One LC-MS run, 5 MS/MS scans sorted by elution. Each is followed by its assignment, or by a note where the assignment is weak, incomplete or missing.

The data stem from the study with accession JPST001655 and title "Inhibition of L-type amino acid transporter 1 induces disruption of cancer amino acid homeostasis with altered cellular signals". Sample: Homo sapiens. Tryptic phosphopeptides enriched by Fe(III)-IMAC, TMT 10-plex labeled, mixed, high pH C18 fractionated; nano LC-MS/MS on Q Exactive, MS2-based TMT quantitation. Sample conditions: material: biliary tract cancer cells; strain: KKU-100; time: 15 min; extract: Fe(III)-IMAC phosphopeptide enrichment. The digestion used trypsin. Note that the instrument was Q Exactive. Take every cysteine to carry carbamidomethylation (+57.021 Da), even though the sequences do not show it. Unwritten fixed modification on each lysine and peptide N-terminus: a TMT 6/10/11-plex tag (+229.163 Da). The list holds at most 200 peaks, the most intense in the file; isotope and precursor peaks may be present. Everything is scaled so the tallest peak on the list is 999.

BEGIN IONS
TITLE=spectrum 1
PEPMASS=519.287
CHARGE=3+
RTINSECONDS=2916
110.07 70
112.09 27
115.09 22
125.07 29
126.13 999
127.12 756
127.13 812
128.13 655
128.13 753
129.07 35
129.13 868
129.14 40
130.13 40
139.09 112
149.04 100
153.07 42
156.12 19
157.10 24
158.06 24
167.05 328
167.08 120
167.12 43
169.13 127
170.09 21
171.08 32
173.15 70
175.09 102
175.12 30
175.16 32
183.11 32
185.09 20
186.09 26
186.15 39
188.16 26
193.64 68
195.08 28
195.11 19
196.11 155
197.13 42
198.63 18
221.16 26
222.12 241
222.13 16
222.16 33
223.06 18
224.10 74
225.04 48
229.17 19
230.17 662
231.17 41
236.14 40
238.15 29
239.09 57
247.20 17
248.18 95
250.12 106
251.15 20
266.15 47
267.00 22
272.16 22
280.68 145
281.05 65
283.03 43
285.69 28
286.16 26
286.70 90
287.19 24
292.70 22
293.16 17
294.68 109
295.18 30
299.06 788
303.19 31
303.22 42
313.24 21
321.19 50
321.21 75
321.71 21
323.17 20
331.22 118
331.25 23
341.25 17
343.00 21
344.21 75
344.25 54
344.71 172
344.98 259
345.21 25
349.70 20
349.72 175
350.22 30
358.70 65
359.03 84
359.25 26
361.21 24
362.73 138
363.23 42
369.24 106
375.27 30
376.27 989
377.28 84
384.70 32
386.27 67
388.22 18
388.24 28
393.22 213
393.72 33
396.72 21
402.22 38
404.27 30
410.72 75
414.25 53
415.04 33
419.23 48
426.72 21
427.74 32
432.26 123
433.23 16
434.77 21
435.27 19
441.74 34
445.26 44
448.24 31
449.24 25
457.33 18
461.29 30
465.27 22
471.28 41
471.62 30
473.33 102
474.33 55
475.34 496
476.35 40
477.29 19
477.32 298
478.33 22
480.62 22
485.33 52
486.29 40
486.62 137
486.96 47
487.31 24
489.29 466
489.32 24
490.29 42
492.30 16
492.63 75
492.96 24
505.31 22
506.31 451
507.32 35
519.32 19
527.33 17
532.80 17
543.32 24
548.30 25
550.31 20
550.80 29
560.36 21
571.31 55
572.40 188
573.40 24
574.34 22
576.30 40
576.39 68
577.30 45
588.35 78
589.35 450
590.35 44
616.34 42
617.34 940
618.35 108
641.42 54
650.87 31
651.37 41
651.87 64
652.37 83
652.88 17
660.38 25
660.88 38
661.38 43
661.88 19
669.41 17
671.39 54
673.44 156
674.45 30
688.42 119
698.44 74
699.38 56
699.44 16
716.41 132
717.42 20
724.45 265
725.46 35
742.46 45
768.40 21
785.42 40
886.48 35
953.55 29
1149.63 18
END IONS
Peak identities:
reporter: 126.13
reporter: 127.12
reporter: 127.13
reporter: 128.13
reporter: 128.13
reporter: 129.13
reporter: 129.14
reporter: 130.13
whole tag: 230.17
whole tag isotope: 231.17
y3 2+: 286.70
a1: 303.22
y4-H3PO4 2+: 321.21
y4-H3PO4 2+ isotope: 321.71
b1: 331.22
y1-NH3: 359.25
y1: 376.27
y1 isotope: 377.28
a2: 404.27
b2-H2O: 414.25
b2: 432.26
y2-H2O: 457.33
a3: 461.29
b3-H2O: 471.28
y2: 475.34
y2 isotope: 476.35
precursor-H3PO4 3+: 486.62
precursor-H3PO4 3+ isotope: 486.96
b3: 489.29
b3 isotope: 490.29
y3: 572.40
y3 isotope: 573.40
a4: 589.35
a4 isotope: 590.35
b4: 617.34
b4 isotope: 618.35
y4-H3PO4: 641.42
a5: 688.42
b5-NH3: 699.38
b5: 716.41
b5 isotope: 717.42
y5-H3PO4: 742.46
b7-H3PO4: 886.48
Assignment: TTGQVTS(ph)PVK, probability 0.95
Molecular formula: C59[13C]8H117N14[15N]2O23P
Matched intensity: 53%
Backbone bonds with an ion: 8 of 9
Neutral mass: 1554.839 Da
Peptide ends: one end was not made by the enzyme

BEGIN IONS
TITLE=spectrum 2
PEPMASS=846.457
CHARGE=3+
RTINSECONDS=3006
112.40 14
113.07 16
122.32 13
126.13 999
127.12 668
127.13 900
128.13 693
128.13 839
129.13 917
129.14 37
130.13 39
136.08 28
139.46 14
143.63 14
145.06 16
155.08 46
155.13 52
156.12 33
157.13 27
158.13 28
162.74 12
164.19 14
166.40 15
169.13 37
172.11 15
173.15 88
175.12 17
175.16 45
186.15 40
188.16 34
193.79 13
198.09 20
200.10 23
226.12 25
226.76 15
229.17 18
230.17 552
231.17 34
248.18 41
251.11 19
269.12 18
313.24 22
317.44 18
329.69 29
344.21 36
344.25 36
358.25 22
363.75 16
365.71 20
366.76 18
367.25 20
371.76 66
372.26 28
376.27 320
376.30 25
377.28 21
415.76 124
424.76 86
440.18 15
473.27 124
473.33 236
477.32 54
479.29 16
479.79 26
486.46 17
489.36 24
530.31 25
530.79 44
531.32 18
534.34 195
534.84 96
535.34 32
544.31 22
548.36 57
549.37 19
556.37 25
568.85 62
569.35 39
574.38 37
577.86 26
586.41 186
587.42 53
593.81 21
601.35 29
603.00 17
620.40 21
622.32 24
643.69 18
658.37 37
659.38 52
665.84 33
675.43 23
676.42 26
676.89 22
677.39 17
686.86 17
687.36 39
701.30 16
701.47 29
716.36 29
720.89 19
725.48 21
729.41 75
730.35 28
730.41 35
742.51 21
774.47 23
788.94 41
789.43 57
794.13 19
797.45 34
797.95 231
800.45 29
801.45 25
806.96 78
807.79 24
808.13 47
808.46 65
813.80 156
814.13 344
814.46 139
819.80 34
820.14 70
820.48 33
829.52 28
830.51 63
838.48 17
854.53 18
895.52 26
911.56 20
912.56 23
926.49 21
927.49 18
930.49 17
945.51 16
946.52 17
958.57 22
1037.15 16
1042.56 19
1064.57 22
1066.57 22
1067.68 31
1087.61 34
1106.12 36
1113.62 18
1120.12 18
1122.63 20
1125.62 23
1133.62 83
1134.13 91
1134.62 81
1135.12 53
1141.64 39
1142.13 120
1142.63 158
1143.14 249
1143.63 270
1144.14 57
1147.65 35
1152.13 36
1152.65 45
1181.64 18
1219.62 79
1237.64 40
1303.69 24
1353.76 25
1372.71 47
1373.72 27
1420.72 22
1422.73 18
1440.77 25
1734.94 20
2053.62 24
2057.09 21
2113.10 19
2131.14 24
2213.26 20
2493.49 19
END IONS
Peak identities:
reporter: 126.13
reporter: 127.12
reporter: 127.13
reporter: 128.13
reporter: 128.13
reporter: 129.13
reporter: 129.14
reporter: 130.13
whole tag: 230.17
whole tag isotope: 231.17
b1: 344.21
y4 2+: 371.76
y4 2+ isotope: 372.26
y1: 376.27
y1 isotope: 377.28
b4 2+: 479.79
y2: 489.36
y7 2+: 534.34
y7 2+ isotope: 534.84
y7 2+ 2nd isotope: 535.34
b5 2+: 544.31
y8-H3PO4 2+: 568.85
y8-H3PO4 2+ isotope: 569.35
y3: 586.41
y3 isotope: 587.42
y10-H3PO4 2+: 676.89
b8-H3PO4 2+: 686.86
b2: 701.47
y4-NH3: 725.48
y4: 742.51
precursor-H3PO4 3+: 813.80
precursor-H3PO4 3+ isotope: 814.13
precursor-H3PO4 3+ 2nd isotope: 814.46
b3: 829.52
y5-NH3: 854.53
b4: 958.57
y7: 1067.68
b5: 1087.61
b7: 1303.69
b8-H3PO4: 1372.71
b8-H3PO4 isotope: 1373.72
Assignment: NKQEESES(ph)PVERPLK, probability 0.95
Molecular formula: C98[13C]12H185N25[15N]3O37P
Matched intensity: 59%
Backbone bonds with an ion: 11 of 14
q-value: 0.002
Neutral mass: 2536.349 Da
Peptide ends: one end was not made by the enzyme

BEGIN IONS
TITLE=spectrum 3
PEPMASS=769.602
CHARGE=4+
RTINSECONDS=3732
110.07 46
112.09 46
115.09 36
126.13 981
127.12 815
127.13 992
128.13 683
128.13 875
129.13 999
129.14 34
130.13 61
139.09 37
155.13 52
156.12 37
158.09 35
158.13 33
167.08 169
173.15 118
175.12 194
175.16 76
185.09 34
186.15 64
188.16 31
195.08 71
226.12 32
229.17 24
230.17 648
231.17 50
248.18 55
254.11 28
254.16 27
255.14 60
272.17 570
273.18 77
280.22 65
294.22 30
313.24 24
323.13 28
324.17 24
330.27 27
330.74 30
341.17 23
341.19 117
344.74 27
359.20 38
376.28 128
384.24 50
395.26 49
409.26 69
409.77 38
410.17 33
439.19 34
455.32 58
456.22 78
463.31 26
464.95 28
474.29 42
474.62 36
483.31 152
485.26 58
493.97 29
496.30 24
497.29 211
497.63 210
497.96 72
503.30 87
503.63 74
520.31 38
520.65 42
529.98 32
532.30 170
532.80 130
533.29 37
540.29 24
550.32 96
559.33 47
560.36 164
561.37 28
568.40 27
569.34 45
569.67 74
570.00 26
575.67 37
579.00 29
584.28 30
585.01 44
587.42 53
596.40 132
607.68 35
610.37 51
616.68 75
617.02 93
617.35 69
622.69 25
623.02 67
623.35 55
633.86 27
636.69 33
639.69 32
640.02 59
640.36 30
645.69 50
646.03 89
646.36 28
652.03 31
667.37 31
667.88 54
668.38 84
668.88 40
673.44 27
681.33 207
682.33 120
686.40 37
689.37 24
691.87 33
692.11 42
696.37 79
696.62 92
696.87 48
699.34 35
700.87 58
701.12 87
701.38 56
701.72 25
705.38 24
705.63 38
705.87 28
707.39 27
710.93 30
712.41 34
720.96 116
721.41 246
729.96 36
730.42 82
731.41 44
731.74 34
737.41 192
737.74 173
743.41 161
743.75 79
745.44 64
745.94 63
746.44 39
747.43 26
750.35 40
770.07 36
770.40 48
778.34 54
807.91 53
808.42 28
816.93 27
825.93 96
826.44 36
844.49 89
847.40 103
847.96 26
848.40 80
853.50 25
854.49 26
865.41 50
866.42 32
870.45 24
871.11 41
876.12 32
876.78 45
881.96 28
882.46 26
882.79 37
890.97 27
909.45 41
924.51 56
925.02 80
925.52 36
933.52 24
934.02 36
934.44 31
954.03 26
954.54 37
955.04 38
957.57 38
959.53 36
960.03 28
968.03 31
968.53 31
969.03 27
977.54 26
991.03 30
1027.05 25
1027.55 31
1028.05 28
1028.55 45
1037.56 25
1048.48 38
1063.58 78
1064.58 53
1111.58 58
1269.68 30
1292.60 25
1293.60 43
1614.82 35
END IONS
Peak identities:
imm. R-NH3: 112.09
reporter: 126.13
reporter: 127.12
reporter: 127.13
reporter: 128.13
reporter: 128.13
reporter: 129.13
reporter: 129.14
reporter: 130.13
y1-NH3: 158.09
y1: 175.12
whole tag: 230.17
whole tag isotope: 231.17
y2-H2O: 254.16
y2-NH3: 255.14
y2: 272.17
y2 isotope: 273.18
b1 2+: 294.22
y6-H3PO4 2+: 341.17
y3-H3PO4: 341.19
b2 2+: 344.74
b3 2+: 409.26
b3 2+ isotope: 409.77
y4-H3PO4: 456.22
b6 3+: 474.29
b6 3+ isotope: 474.62
b5 2+: 532.30
b5 2+ isotope: 532.80
b5 2+ 2nd isotope: 533.29
y5-H3PO4: 584.28
b1: 587.42
y6-H3PO4: 681.33
y6-H3PO4 isotope: 682.33
b6 2+: 710.93
b7-H3PO4 2+: 745.44
b7-H3PO4 2+ isotope: 745.94
b7-H3PO4 2+ 2nd isotope: 746.44
y8-H3PO4: 865.41
y8-H3PO4 isotope: 866.42
b10-H3PO4 2+: 924.51
b10-H3PO4 2+ isotope: 925.02
b10-H3PO4 2+ 2nd isotope: 925.52
b11-NH3 2+: 1048.48
b5: 1063.58
b5 isotope: 1064.58
Assignment: KTEMDKS(ph)PFNS(ph)PSPQDS(ph)PR, probability 0.85 or KTEMDKS(ph)PFNS(ph)PS(ph)PQDSPR, probability 0.10
Molecular formula: C114[13C]12H205N29[15N]3O48P3S
Matched intensity: 52%
Backbone bonds with an ion: 7 of 18
Neutral mass: 3074.379 Da

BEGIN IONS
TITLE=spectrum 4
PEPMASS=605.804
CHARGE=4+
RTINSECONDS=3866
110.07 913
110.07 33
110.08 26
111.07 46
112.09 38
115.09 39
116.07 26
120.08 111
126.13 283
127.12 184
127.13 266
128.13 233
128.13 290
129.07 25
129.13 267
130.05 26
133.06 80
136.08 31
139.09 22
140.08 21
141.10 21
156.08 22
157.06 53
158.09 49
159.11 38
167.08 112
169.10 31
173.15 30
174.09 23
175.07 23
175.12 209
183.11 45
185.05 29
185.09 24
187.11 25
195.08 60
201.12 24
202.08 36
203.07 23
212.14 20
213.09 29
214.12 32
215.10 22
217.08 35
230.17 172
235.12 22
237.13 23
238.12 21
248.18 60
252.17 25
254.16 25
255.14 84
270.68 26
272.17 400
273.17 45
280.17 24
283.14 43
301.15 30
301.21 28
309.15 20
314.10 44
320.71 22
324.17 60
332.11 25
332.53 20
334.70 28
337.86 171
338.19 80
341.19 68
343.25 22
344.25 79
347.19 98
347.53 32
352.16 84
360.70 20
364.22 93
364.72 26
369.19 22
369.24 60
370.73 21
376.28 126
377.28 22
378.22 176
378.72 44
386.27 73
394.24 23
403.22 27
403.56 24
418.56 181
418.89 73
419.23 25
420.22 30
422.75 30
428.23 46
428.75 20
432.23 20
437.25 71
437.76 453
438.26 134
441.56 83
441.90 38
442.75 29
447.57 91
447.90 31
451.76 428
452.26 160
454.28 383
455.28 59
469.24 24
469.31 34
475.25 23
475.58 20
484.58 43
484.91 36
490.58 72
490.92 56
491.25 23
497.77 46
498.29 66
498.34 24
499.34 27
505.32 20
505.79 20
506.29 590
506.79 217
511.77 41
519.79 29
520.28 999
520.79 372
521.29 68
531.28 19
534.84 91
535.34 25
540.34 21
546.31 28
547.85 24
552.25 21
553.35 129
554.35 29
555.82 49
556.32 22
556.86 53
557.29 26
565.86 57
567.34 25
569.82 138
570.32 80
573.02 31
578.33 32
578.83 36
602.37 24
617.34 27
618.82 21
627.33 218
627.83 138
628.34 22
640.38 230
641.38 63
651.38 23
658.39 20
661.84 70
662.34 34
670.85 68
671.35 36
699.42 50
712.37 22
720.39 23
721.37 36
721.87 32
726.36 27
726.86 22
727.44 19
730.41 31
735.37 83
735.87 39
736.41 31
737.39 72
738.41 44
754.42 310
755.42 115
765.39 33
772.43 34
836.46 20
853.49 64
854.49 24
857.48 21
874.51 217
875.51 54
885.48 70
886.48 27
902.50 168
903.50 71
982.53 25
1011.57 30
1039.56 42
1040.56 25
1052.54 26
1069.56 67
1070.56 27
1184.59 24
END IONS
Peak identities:
imm. H: 110.07
imm. H isotope: 111.07
imm. R-NH3: 112.09
imm. F: 120.08
reporter: 126.13
reporter: 127.12
reporter: 127.13
reporter: 128.13
reporter: 128.13
reporter: 129.13
y1-NH3: 158.09
SV-CO internal: 159.11
SV-H2O internal: 169.10
NS-CO internal: 174.09
y1: 175.12
SV internal: 187.11
NS internal: 202.08
VN internal: 214.12
SE internal: 217.08
whole tag: 230.17
HV internal: 237.13
y2-H2O: 254.16
y2-NH3: 255.14
b3 2+: 270.68
y2: 272.17
y2 isotope: 273.17
PGQ internal: 283.14
VNS internal: 301.15
b4 2+: 334.70
y3-H3PO4: 341.19
b7 3+: 347.19
b7 3+ isotope: 347.53
b5 2+: 378.22
b5 2+ isotope: 378.72
b1: 386.27
b6-H2O 2+: 442.75
b6 2+: 451.76
b6 2+ isotope: 452.26
y4-H3PO4: 454.28
y4-H3PO4 isotope: 455.28
b7-NH3 2+: 511.77
b7 2+: 520.28
b7 2+ isotope: 520.79
b7 2+ 2nd isotope: 521.29
b3: 540.34
y4: 552.25
y5-H3PO4: 553.35
y5-H3PO4 isotope: 554.35
b8 2+: 569.82
b8 2+ isotope: 570.32
y6-H3PO4: 640.38
y6-H3PO4 isotope: 641.38
b4-NH3: 651.38
b10-NH3 2+: 661.84
b10-NH3 2+ isotope: 662.34
b11-NH3 2+: 726.36
b11-NH3 2+ isotope: 726.86
b5-NH3: 738.41
y7-H3PO4: 754.42
y7-H3PO4 isotope: 755.42
y8-H3PO4: 853.49
y8-H3PO4 isotope: 854.49
a6: 874.51
a6 isotope: 875.51
b6-NH3: 885.48
b6-NH3 isotope: 886.48
b6: 902.50
b6 isotope: 903.50
y9-H3PO4: 982.53
a7: 1011.57
b7: 1039.56
b7 isotope: 1040.56
y10-H3PO4: 1069.56
y10-H3PO4 isotope: 1070.56
Assignment: RPGQSFHVNSEVNSVLS(ph)PR isolated at M+1, probability 0.95
Molecular formula: C98[13C]4H165N31[15N]O34P
Matched intensity: 59%
Backbone bonds with an ion: 10 of 18
Neutral mass: 2419.187 Da (M+1 peak)

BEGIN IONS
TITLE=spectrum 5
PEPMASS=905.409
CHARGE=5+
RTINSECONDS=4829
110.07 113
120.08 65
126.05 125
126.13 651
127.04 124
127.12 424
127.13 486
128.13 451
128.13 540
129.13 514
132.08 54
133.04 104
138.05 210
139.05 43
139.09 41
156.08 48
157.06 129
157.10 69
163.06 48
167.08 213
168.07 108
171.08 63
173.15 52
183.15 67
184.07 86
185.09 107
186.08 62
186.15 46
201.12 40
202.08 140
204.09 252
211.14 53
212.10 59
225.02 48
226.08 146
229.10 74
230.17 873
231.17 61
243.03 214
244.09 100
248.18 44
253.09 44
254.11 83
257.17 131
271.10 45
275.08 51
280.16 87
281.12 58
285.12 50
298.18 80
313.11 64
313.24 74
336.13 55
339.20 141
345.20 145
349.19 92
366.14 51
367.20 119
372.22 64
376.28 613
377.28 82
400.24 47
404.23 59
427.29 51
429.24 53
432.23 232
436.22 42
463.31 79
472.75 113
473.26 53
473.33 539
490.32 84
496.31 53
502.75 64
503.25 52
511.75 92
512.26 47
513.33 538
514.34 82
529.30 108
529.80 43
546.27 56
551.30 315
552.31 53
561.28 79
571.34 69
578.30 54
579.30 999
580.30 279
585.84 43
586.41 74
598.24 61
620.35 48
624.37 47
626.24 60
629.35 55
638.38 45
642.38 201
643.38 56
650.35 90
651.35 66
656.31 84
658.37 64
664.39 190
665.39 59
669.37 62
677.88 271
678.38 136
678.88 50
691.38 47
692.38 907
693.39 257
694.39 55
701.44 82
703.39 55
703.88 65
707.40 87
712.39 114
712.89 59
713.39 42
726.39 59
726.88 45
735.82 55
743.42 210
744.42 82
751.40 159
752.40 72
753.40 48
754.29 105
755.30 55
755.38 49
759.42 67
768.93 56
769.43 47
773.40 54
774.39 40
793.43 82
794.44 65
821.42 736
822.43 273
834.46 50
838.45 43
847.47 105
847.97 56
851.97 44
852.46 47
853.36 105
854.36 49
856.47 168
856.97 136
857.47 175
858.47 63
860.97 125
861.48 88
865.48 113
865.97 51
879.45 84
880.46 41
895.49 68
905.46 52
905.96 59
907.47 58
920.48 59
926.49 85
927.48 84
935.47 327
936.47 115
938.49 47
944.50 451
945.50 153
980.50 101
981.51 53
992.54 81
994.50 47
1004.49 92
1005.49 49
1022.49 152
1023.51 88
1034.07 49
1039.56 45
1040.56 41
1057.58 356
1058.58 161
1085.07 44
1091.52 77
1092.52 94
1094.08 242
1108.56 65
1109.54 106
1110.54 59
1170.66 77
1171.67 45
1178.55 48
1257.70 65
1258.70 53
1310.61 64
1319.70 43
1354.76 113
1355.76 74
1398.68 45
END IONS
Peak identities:
imm. H: 110.07
imm. F: 120.08
reporter: 126.13
reporter: 127.12
reporter: 127.13
reporter: 128.13
reporter: 128.13
reporter: 129.13
imm. C(cam): 133.04
SP-CO internal: 157.10
SP-H2O internal: 167.08
NS-H2O internal: 184.07
SP internal: 185.09
SI internal: 201.12
NS internal: 202.08
PN internal: 212.10
EN-H2O internal: 226.08
whole tag: 230.17
whole tag isotope: 231.17
EN internal: 244.09
y2 2+: 257.17
NC internal: 275.08
PSI-H2O internal: 280.16
PSI internal: 298.18
b1: 345.20
y4 2+: 372.22
y1: 376.28
y1 isotope: 377.28
a2: 404.23
y5 2+: 429.24
b2: 432.23
y6 2+: 472.75
y6 2+ isotope: 473.26
y2-NH3: 496.31
y2: 513.33
y2 isotope: 514.34
y7 2+: 529.30
y7 2+ isotope: 529.80
a3: 551.30
a3 isotope: 552.31
b3-H2O: 561.28
b3: 579.30
b3 isotope: 580.30
y8 2+: 585.84
y9-H2O 2+: 620.35
y3-H2O: 624.37
y9 2+: 629.35
y3: 642.38
y3 isotope: 643.38
a4: 664.39
a4 isotope: 665.39
y10-NH3 2+: 669.37
y10 2+: 677.88
y10 2+ isotope: 678.38
y10 2+ 2nd isotope: 678.88
b4: 692.38
b4 isotope: 693.39
b4 2nd isotope: 694.39
y11-H3PO4 2+: 712.39
y11-H3PO4 2+ isotope: 712.89
y11-H3PO4 2+ 2nd isotope: 713.39
y4-NH3: 726.39
y4: 743.42
y4 isotope: 744.42
y12-H3PO4 2+: 768.93
y12-H3PO4 2+ isotope: 769.43
a5: 793.43
a5 isotope: 794.44
b5: 821.42
b5 isotope: 822.43
y5: 857.47
y5 isotope: 858.47
y14-H3PO4 2+: 860.97
y14-H3PO4 2+ isotope: 861.48
a6: 907.47
y6-H2O: 926.49
y6-NH3: 927.48
b6: 935.47
b6 isotope: 936.47
y6: 944.50
y6 isotope: 945.50
a7: 994.50
b7-H2O: 1004.49
b7-H2O isotope: 1005.49
b7: 1022.49
b7 isotope: 1023.51
y7-H2O: 1039.56
y7-H2O isotope: 1040.56
y7: 1057.58
y7 isotope: 1058.58
b8-H2O: 1091.52
b8-H2O isotope: 1092.52
b8: 1109.54
b8 isotope: 1110.54
y8: 1170.66
y8 isotope: 1171.67
b9-H2O: 1178.55
y9: 1257.70
y9 isotope: 1258.70
b10: 1310.61
y10: 1354.76
y10 isotope: 1355.76
Assignment: DSFIENSSSNCTS(ph)GS(ph)SKPNSPSIS(ph)PSILSNTEHK, probability 0.40 or DSFIENSSSNCT(ph)S(ph)GSSKPNSPSIS(ph)PSILSNTEHK, probability 0.30 or DSFIENSSSNCT(ph)SGS(ph)SKPNSPSIS(ph)PSILSNTEHK, probability 0.25
Neutral mass: 4522.009 Da